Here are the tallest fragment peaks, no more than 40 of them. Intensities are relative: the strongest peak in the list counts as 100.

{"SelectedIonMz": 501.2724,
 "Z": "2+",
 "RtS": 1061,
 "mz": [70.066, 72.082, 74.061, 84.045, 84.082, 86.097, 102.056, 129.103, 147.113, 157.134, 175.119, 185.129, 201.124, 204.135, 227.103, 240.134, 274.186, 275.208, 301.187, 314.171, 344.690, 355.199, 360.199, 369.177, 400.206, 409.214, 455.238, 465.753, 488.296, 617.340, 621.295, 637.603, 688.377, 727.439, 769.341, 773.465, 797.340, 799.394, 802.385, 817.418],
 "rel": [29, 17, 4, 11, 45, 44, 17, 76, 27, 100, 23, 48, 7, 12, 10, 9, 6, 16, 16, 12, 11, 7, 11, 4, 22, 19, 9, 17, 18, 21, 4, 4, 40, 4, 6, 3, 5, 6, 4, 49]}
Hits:
1. ALEAEKNAR (prob. 99%)
Molecular formula: C41H72N14O15
Calculated monoisotopic mass: 1000.5302 Da
Precursor mass error: +0.1 ppm
Share of listed intensity explained: 64%
Bonds covered: 7 of 8
Neutral mass: 1000.530 Da
Residues the ladder does not order: N7-A8
Explained peaks:
84.045 → Imm-E-18
84.082 → Imm-K-17
86.097 → Imm-L/I
102.056 → Imm-E
157.134 → a(2)
175.119 → y(1)
185.129 → b(2)
314.171 → b(3)
344.690 → y(6)^2+
360.199 → y(3)
400.206 → y(7)-18^2+
409.214 → y(7)^2+
465.753 → y(8)^2+
488.296 → y(4)
617.340 → y(5)
688.377 → y(6)
817.418 → y(7)

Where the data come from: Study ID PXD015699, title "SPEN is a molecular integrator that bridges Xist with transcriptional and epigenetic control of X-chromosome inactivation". The sample is from Mus musculus. Sample details: material: nuclear extract; extract: GFP-trap immunoprecipitate. The proteins were cleaved with trypsin. Mass spectrometer Q Exactive HF-X, fragmentation HCD.